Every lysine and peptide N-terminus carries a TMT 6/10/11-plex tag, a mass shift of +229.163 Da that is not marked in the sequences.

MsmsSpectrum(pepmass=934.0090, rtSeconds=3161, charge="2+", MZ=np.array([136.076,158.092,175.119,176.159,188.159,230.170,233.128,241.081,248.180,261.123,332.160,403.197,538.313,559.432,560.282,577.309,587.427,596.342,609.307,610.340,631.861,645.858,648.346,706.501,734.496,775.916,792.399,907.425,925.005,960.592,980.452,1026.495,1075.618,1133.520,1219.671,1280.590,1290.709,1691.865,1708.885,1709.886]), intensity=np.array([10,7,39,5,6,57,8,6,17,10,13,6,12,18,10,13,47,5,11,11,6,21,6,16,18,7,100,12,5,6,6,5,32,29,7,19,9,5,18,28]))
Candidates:
1. KFPEDGSAPYAAR (confidence 99%)
Modifications: only the fixed ones | Calculated mass: 1866.0041 Da | Share of listed intensity explained: 81% | Cleavages seen: 8 of 12 | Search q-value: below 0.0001 | Observed mass: 1866.003 Da | Order taken from the database: P3-E4, G6-S7, P9-Y10
Peak labels: 136.08 -> immonium Y, 158.09 -> y1-NH3, 175.12 -> y1, 230.17 -> cleaved tag, 233.13 -> int(PY-CO), 261.12 -> int(PY), 332.16 -> int(APY), 403.20 -> int(APYA), 559.43 -> a1, 560.28 -> y5-NH3, 577.31 -> y5, 587.43 -> b1, 610.34 -> b7++, 645.86 -> b8++, 648.35 -> y6, 706.50 -> a2, 734.50 -> b2, 775.92 -> b10++, 792.40 -> y8, 907.43 -> y9, 925.01 -> prec-H2O++, 960.59 -> b4, 1075.62 -> b5, 1133.52 -> y11, 1219.67 -> b7, 1280.59 -> y12, 1290.71 -> b8

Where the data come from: The sample comes from Equus caballus. Conditions of this sample: strain: Thoroughbred; material: gluteus medius muscle; mixed groups: 5 RER-susceptible and 5 control horses in one TMT11 multiplex. The proteins were cleaved with trypsin. Instrument | Q Exactive HF.